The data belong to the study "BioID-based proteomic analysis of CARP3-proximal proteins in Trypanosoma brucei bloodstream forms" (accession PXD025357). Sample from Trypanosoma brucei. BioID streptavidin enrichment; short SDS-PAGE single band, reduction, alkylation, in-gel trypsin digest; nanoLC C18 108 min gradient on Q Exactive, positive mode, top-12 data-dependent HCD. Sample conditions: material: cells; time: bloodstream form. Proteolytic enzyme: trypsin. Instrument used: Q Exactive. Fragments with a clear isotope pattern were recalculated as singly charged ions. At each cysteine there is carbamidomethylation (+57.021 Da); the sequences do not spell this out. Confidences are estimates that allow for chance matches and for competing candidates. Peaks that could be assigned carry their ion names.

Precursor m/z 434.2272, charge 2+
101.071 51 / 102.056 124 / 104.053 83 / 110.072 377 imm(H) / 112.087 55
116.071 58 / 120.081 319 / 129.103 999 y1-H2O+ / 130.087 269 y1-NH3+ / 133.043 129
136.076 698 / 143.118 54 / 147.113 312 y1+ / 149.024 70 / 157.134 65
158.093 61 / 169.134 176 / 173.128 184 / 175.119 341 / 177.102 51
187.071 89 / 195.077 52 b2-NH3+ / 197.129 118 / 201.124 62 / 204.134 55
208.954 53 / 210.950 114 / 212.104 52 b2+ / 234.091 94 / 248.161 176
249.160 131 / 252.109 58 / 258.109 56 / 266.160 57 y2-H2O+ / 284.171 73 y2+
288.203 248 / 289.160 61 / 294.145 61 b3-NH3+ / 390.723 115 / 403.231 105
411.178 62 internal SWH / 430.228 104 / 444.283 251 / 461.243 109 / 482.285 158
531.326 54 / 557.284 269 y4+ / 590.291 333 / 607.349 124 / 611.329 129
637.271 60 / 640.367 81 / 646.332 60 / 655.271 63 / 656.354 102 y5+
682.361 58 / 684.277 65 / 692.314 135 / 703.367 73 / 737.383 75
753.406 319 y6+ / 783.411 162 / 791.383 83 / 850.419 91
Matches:
- NPVSWHK, probability 98%
Calculated monoisotopic mass: 866.4399 Da
Precursor mass error: -0.0 ppm
Bond coverage: 5 of 6
Protein match: Large ribosomal subunit protein eL14 (P55842)
Location: 135-141
Measured neutral mass: 866.440 Da
Stretches of unproven order: S4-W5